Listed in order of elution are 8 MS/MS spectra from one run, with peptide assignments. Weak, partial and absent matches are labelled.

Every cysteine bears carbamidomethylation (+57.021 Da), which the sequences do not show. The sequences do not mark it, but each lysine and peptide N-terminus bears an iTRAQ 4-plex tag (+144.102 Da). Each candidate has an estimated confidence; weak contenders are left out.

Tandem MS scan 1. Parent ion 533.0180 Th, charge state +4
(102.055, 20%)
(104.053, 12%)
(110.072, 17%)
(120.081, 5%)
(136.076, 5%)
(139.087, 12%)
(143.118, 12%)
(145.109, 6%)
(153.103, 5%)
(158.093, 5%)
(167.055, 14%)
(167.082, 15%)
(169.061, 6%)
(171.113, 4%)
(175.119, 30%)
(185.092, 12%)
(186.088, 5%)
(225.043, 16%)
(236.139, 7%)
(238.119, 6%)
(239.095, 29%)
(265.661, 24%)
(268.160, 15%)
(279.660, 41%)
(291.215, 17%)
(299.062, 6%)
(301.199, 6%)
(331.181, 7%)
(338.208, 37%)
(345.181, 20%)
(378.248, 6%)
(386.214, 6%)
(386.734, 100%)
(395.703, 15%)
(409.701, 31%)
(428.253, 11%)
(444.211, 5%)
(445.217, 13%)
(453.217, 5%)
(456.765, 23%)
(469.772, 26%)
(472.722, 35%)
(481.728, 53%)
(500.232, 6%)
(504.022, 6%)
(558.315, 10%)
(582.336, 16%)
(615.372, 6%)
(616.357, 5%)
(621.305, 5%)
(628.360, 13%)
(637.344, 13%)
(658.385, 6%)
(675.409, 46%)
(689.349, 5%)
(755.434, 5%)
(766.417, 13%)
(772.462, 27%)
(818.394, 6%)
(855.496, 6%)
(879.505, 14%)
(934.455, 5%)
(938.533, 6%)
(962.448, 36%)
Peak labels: 175.119: y1+, 675.409: y4+, 338.208: y4++, 772.462: y5+, 386.734: y5++, 558.315: b3+, 279.660: b3++, 689.349: b4+, 345.181: b4++, 818.394: b5+, 409.701: b5++, 453.217: b6++, 962.448: b7+, 481.728: b7++, 158.093: y1-NH3+, 658.385: y4-NH3+, 755.434: y5-NH3+, 855.496: y6-H3PO4+, 428.253: y6-H3PO4++, 444.211: b6-H2O++, 472.722: b7-H2O++, 934.455: a7+, 143.118: internal GI-CO, 171.113: internal GI, 102.055: imm. E, 104.053: imm. M, 145.109: cleaved tag
Putative peptide: RQEMESGITT[+79.9663]PPKMR
Probability correct: 98%
Other contenders: nothing close
Formula: C80[13C]6H150N25[15N]2O29PS2 | Monoisotopic mass: 2128.0414 Da | Precursor mass error: +0.7 ppm | Explained intensity: 58% | Protein match: Neurofibromin (Nf1, Q04690) | Location: 2558-2572 | Organism: Mus musculus

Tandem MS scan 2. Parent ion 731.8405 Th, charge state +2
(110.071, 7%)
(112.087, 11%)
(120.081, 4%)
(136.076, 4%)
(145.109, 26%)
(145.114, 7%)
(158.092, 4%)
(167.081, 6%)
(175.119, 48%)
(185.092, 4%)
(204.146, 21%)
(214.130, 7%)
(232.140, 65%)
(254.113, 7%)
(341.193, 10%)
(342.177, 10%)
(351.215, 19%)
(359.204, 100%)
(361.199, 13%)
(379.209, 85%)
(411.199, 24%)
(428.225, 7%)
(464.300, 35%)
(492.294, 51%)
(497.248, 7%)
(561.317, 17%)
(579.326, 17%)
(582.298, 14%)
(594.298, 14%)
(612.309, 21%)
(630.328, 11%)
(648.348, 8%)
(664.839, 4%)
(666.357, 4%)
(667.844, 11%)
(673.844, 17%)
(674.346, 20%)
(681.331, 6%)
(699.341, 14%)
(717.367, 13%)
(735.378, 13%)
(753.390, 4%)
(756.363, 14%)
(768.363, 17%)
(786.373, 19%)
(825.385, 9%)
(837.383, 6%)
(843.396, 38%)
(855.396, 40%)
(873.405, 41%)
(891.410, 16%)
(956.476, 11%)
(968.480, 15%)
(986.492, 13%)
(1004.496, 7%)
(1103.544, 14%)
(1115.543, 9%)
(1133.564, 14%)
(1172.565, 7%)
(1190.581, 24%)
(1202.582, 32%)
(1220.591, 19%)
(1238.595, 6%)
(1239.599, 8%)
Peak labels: 175.119: y1+, 359.204: y3+, 232.140: b1+, 379.209: b2+, 492.294: b3+, 579.326: b4+, 666.357: b5+, 753.390: b6+, 158.092: y1-NH3+, 341.193: y3-H2O+, 342.177: y3-NH3+, 428.225: y4-H3PO4+, 612.309: y6-H3PO4+, 699.341: y7-H3PO4+, 786.373: y8-H3PO4+, 873.405: y9-H3PO4+, 986.492: y10-H3PO4+, 1133.564: y11-H3PO4+, 361.199: b2-H2O+, 561.317: b4-H2O+, 648.348: b5-H2O+, 735.378: b6-H2O+, 1103.544: b10-H3PO4+, 1190.581: b11-H3PO4+, 204.146: a1+, 351.215: a2+, 464.300: a3+, 167.081: internal SP-H2O, 185.092: internal SP, 112.087: imm. R-NH3, 120.081: imm. F, 145.109: cleaved tag
Putative peptide: SFISSSPSS[+79.9663]PSR
Probability correct: 90%
Other contenders: nothing close
Formula: C56[13C]3H96N16[15N]O24P | Monoisotopic mass: 1461.6623 Da | Precursor mass error: +2.9 ppm | Explained intensity: 64% | Protein match: Sorbin and SH3 domain-containing protein 2 (Sorbs2, Q3UTJ2) | Location: 374-385 | Organism: Mus musculus

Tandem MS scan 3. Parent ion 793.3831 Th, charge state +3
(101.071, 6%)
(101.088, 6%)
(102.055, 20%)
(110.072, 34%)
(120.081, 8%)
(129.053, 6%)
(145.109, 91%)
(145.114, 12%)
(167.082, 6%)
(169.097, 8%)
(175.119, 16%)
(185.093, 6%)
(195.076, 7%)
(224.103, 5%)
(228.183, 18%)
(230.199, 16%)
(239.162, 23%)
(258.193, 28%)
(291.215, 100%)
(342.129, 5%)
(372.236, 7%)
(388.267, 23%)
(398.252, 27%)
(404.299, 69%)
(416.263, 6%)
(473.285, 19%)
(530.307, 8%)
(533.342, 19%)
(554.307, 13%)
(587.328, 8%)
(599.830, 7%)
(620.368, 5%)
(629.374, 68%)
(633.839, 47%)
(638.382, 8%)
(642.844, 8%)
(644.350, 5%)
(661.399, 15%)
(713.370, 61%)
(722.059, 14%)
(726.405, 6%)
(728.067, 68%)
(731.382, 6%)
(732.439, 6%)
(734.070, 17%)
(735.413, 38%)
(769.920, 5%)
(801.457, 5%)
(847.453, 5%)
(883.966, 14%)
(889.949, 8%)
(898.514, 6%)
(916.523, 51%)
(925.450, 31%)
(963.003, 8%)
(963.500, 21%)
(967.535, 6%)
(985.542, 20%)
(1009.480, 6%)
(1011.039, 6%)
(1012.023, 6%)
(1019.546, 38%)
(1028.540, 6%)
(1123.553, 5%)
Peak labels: 291.215: y1+, 404.299: y2+, 533.342: y3+, 661.399: y4+, 732.439: y5+, 916.523: y7+, 258.193: b1+, 416.263: b3+, 473.285: b4+, 530.307: b5+, 587.328: b6+, 644.350: b7+, 801.457: y6-H2O+, 898.514: y7-H2O+, 985.542: y8-H3PO4+, 629.374: y9-H3PO4++, 735.413: y11-H3PO4++, 398.252: b3-H2O+, 713.370: b8-H3PO4+, 925.450: b10-H3PO4+, 230.199: a1+, 388.267: a3+, 167.082: internal PS-H2O, 185.093: internal PS, 101.071: imm. Q, 102.055: imm. E, 145.109: cleaved tag
Putative peptide: LGTGGGGS[+79.9663]PDKS[+79.9663]PSAQELK
Probability correct: 90%
Other contenders: LGTGGGGS[+79.9663]PDKSPS[+79.9663]AQELK - 10%
The peaks do not settle the modification site.
Formula: C86[13C]9H162N25[15N]3O38P2 | Monoisotopic mass: 2377.1293 Da | Precursor mass error: -0.8 ppm | Explained intensity: 61% | Protein match: E3 ubiquitin-protein ligase CHIP (Stub1, Q9WUD1) | Location: 13-31 | Organism: Mus musculus

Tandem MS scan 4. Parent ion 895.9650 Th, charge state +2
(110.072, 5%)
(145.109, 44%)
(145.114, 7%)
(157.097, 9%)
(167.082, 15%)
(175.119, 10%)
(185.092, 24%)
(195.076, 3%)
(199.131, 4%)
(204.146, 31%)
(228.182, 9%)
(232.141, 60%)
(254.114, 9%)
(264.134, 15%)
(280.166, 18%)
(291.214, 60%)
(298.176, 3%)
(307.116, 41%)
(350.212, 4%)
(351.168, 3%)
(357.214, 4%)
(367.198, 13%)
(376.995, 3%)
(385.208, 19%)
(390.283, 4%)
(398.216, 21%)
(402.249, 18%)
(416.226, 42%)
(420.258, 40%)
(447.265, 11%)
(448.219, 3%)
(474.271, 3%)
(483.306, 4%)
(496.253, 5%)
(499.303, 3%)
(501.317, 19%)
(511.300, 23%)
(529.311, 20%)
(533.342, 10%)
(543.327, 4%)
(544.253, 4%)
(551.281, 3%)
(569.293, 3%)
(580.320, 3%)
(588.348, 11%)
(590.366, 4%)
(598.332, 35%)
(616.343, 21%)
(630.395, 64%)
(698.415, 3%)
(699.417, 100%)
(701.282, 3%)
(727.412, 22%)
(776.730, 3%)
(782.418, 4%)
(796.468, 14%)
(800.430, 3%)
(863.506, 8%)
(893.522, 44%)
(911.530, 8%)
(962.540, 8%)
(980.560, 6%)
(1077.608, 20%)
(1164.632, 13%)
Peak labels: 291.214: y1+, 420.258: y2+, 533.342: y3+, 630.395: y4+, 496.253: y7++, 232.141: b1+, 416.226: b3+, 529.311: b4+, 616.343: b5+, 800.430: b7+, 402.249: y2-H2O+, 699.417: y5-H3PO4+, 796.468: y6-H3PO4+, 893.522: y7-H3PO4+, 447.265: y7-H3PO4++, 980.560: y8-H3PO4+, 1077.608: y9-H3PO4+, 1164.632: y10-H3PO4+, 398.216: b3-H2O+, 511.300: b4-H2O+, 598.332: b5-H2O+, 782.418: b7-H2O+, 204.146: a1+, 501.317: a4+, 588.348: a5+, 157.097: internal PS-CO, 167.082: internal PS-H2O, 185.092: internal PS, 280.166: internal PSL-H2O, 298.176: internal PSL, 385.208: internal PSLS, 569.293: internal PSLSPS, 145.109: cleaved tag
Putative peptide: SPSLSPSPPS[+79.9663]PIEK
Probability correct: 99%
Other contenders: nothing close
Formula: C71[13C]6H128N17[15N]2O27P | Monoisotopic mass: 1789.9107 Da | Precursor mass error: +2.7 ppm | Explained intensity: 79% | Protein match: Microtubule-associated protein 1B (Map1b, P14873) | Location: 1251-1264 | Organism: Mus musculus

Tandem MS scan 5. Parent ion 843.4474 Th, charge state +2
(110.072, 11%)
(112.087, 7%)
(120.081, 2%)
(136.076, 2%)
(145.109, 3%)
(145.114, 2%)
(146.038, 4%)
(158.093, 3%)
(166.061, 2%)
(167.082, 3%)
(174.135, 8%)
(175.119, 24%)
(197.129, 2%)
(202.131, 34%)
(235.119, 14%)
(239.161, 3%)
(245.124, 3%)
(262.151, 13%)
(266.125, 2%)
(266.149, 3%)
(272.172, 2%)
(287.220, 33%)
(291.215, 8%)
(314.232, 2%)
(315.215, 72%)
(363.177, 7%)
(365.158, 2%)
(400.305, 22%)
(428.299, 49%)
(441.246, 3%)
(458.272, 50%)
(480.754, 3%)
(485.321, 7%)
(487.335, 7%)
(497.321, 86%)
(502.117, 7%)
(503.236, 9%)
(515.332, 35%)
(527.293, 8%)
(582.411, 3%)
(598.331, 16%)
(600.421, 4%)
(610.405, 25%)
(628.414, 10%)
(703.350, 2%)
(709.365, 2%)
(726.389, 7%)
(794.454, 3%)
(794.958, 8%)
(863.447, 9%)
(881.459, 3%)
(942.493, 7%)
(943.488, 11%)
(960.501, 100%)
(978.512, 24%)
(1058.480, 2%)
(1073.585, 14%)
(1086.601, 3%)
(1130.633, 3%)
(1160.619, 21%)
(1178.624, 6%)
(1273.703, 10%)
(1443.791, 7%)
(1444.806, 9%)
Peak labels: 175.119: y1+, 262.151: y2+, 458.272: y4+, 1058.480: y9+, 202.131: b1+, 315.215: b2+, 428.299: b3+, 515.332: b4+, 628.414: b5+, 158.093: y1-NH3+, 245.124: y2-NH3+, 441.246: y4-NH3+, 527.293: y5-H3PO4+, 598.331: y6-H3PO4+, 726.389: y7-H3PO4+, 863.447: y8-H3PO4+, 960.501: y9-H3PO4+, 480.754: y9-H3PO4++, 1073.585: y10-H3PO4+, 1160.619: y11-H3PO4+, 1273.703: y12-H3PO4+, 497.321: b4-H2O+, 610.405: b5-H2O+, 174.135: a1+, 287.220: a2+, 400.305: a3+, 487.335: a4+, 600.421: a5+, 794.454: precursor-H3PO4++, 197.129: internal PV, 235.119: internal PH, 266.125: internal HQ, 363.177: internal PHQ, 110.072: imm. H, 112.087: imm. R-NH3, 145.109: cleaved tag
Putative peptide: GILSLPHQAS[+79.9663]PVSR
Probability correct: 99%
Other contenders: nothing close
Formula: C68[13C]3H121N21[15N]O23P | Monoisotopic mass: 1684.8784 Da | Precursor mass error: +1.1 ppm | Explained intensity: 83% | Protein match: E3 SUMO-protein ligase PIAS1 (Pias1, O88907) | Location: 494-507 | Organism: Mus musculus

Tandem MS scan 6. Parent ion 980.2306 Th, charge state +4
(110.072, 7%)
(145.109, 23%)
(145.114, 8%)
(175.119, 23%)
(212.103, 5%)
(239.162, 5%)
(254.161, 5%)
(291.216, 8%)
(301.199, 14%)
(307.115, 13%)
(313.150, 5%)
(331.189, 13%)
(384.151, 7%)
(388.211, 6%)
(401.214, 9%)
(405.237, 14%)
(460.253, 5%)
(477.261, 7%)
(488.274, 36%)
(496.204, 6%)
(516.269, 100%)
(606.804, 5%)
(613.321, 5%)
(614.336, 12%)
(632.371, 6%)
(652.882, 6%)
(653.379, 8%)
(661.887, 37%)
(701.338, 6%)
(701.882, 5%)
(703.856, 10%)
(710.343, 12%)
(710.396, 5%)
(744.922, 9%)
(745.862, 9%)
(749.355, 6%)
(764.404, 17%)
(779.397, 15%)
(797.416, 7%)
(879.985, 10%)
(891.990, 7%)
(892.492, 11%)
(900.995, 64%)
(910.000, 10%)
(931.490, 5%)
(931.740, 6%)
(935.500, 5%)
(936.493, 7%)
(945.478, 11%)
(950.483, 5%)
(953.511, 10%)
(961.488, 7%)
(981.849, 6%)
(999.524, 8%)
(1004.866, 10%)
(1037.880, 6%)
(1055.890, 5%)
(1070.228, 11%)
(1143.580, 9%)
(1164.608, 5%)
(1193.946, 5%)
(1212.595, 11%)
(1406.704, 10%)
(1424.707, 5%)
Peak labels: 175.119: y1+, 401.214: y3+, 614.336: y5+, 953.511: y8+, 477.261: y8++, 661.887: y10++, 331.189: b1+, 388.211: b2+, 516.269: b3+, 613.321: b4+, 935.500: y8-H2O+, 936.493: y8-NH3+, 652.882: y10-H2O++, 653.379: y10-NH3++, 744.922: y12-H3PO4++, 900.995: y15-H3PO4++, 779.397: b6-H3PO4+, 961.488: b17-H3PO4++, 488.274: a3+, 212.103: internal PN, 254.161: internal PR, 313.150: internal PNT, 496.204: internal PPDAD, 145.109: cleaved tag
Putative peptide: WGQPPS[+79.9663]PTPVPRPPDADPNTPS[+79.9663]PKPLEGRPER
Probability correct: 45%
Other contenders: WGQPPSPT[+79.9663]PVPRPPDADPNTPS[+79.9663]PKPLEGRPER - 40%
The peaks do not settle the modification site.
Protein match: Chromodomain-helicase-DNA-binding protein 4 (Chd4, Q6PDQ2) | Location: 503-534 | Organism: Mus musculus

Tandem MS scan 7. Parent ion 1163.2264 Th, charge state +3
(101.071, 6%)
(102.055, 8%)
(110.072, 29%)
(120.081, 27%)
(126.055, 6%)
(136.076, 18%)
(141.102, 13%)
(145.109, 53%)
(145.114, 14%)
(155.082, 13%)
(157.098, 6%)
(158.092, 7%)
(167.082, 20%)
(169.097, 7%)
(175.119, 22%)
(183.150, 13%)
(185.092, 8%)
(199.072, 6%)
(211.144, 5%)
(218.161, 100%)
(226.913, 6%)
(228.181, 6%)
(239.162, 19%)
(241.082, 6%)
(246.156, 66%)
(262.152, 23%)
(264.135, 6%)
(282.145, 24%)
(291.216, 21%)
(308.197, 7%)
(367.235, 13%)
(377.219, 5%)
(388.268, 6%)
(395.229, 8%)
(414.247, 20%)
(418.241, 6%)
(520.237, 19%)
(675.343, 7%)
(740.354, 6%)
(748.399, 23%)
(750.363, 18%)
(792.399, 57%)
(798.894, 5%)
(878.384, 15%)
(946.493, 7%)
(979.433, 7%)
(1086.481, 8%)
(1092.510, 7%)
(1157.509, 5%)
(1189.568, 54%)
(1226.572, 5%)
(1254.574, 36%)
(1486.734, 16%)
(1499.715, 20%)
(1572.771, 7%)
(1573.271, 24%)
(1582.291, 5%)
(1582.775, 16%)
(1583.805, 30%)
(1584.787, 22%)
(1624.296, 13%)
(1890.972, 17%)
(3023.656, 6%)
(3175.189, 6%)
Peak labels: 175.119: y1+, 262.152: y2+, 520.237: y4+, 878.384: y8+, 979.433: y9+, 1092.510: y10+, 1189.568: y11+, 1486.734: y14+, 1583.805: y15+, 792.399: y15++, 1890.972: y18+, 246.156: b1+, 414.247: b3+, 675.343: b6+, 158.092: y1-NH3+, 1572.771: y31-H3PO4++, 1499.715: b14-H3PO4+, 750.363: b14-H3PO4++, 798.894: b15-H3PO4++, 218.161: a1+, 141.102: internal PA-CO, 157.098: internal PS-CO, 167.082: internal PS-H2O, 169.097: internal PA, 183.150: internal PL-CO, 185.092: internal PS, 211.144: internal PL, 264.135: internal PPS-H2O, 282.145: internal PPS, 308.197: internal PPL, 395.229: internal LPPS, 102.055: imm. E, 145.109: cleaved tag, 1573.271: y31-H3PO4++ isotope
Putative peptide: TPASSSETARPSNS[+79.9663]PPLPPSLPLTGTAEEESR
Probability correct: 55%
Other contenders: TPASSSET[+79.9663]ARPSNSPPLPPSLPLTGTAEEESR - 20%; TPASSSETARPS[+79.9663]NSPPLPPSLPLTGTAEEESR - 5%
The peaks do not settle the modification site.

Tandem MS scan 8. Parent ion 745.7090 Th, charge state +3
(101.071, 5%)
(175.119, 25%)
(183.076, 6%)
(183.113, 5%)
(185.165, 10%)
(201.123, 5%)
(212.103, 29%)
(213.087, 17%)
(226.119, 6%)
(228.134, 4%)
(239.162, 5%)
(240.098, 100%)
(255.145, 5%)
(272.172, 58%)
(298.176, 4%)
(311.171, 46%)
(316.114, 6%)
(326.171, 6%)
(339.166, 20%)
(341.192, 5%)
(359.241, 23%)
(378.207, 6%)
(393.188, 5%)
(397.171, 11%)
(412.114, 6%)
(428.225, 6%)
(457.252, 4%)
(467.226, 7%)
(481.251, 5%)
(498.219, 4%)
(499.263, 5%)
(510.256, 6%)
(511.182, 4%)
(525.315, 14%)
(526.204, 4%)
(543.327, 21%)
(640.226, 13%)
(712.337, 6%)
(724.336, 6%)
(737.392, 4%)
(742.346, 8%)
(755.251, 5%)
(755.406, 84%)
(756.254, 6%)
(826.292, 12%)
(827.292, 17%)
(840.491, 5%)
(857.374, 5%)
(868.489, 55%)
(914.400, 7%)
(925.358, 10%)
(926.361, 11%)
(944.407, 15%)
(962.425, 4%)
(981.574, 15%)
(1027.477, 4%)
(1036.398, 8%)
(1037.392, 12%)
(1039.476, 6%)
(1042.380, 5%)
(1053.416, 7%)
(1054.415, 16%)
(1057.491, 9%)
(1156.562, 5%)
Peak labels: 175.119: y1+, 272.172: y2+, 526.204: y4+, 1042.380: y9+, 359.241: b2+, 543.327: b4+, 755.406: b6+, 868.489: b7+, 981.574: b8+, 255.145: y2-NH3+, 341.192: y3-H3PO4+, 428.225: y4-H3PO4+, 499.263: y5-H3PO4+, 742.346: y7-H3PO4+, 857.374: y8-H3PO4+, 944.407: y9-H3PO4+, 1057.491: y10-H3PO4+, 1156.562: y11-H3PO4+, 525.315: b4-H2O+, 737.392: b6-H2O+, 840.491: a7+, 183.113: internal LS-H2O, 201.123: internal LS, 213.087: internal PD, 326.171: internal PDI, 397.171: internal PSPD, 510.256: internal PSPDI
Putative peptide: LTPSPDIIVLSDNEASS[+79.9663]PR
Probability correct: 95%
Other contenders: nothing close
Formula: C90[13C]3H156N24[15N]O36P | Monoisotopic mass: 2234.0953 Da | Precursor mass error: +4.4 ppm | Explained intensity: 50% | Protein match: Transcriptional repressor p66-beta (Gatad2b, Q8VHR5) | Location: 120-138 | Organism: Mus musculus

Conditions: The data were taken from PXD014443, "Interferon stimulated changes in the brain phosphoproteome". This one is from Mus musculus. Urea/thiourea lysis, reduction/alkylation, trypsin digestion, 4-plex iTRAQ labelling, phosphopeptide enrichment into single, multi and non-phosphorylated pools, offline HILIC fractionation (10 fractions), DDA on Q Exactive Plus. Experimental condition: material: primary astrocytes; extract: singly phosphorylated peptides; fraction: 2. enzyme=trypsin.